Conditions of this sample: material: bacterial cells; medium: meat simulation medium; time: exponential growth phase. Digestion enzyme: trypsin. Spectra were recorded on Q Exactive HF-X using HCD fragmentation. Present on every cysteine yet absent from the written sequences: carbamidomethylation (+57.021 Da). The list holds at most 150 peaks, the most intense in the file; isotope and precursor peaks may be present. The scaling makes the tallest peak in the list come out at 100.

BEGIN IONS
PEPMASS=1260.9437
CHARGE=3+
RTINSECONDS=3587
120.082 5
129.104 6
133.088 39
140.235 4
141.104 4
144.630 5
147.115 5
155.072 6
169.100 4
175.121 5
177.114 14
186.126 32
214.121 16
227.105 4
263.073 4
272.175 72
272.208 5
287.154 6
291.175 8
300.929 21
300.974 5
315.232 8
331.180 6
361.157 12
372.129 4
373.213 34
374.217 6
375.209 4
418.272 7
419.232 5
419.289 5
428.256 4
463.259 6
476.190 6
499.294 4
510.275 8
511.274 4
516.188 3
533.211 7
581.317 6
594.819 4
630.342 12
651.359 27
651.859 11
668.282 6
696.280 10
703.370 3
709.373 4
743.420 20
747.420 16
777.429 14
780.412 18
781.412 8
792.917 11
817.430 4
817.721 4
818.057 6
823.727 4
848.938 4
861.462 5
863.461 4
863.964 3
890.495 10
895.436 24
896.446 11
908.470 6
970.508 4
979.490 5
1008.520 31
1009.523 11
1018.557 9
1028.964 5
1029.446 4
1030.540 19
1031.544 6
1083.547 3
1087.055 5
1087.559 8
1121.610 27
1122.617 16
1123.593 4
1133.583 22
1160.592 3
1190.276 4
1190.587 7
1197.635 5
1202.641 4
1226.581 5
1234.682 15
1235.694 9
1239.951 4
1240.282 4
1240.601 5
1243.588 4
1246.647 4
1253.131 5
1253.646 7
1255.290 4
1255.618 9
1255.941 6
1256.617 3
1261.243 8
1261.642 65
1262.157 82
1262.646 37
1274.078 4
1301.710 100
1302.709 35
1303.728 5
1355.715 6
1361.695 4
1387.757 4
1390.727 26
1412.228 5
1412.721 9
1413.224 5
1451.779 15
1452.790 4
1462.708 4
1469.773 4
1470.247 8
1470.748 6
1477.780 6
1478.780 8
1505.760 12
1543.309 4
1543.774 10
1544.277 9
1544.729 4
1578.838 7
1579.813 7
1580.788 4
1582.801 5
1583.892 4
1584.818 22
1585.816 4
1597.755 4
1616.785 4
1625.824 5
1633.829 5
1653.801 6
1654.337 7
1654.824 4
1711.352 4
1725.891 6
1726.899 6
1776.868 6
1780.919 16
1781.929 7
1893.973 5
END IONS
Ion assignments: 147.115: y1, 373.213: y3, 510.275: y4, 581.317: y5, 709.373: y6, 780.412: y7, 895.436: y8, 1008.520: y9, 1121.610: y10, 1234.682: y11, 1477.780: y13, 1578.838: y14, 1725.891: y15, 863.461: y15++, 1412.228: y25++, 214.121: b2, 361.157: b3, 476.190: b4, 533.211: b5, 696.280: b6, 1274.078: b22++, 129.104: y1-H2O, 516.188: b5-NH3, 186.126: a2, 668.282: a6, 120.082: immonium F, 374.217: y3 13C, 511.274: y4 13C, 781.412: y7 13C, 863.964: y15++ 13C, 896.446: y8 13C, 1009.523: y9 13C, 1122.617: y10 13C, 1235.694: y11 13C, 1412.721: y25++ 13C, 1413.224: y25++ 13C2, 1478.780: y13 13C, 1726.899: y15 13C
Best match: NVM[Oxidation]DGYFDNSGYHLNVNVFTNELLLDAQAHPEK (very high, 99%)
Molecular formula: C167H246N44O55S | Theoretical neutral mass: 3779.7526 Da | Precursor error: +15.0 ppm | Explained intensity: 26% | Bonds covered: 19 of 32 | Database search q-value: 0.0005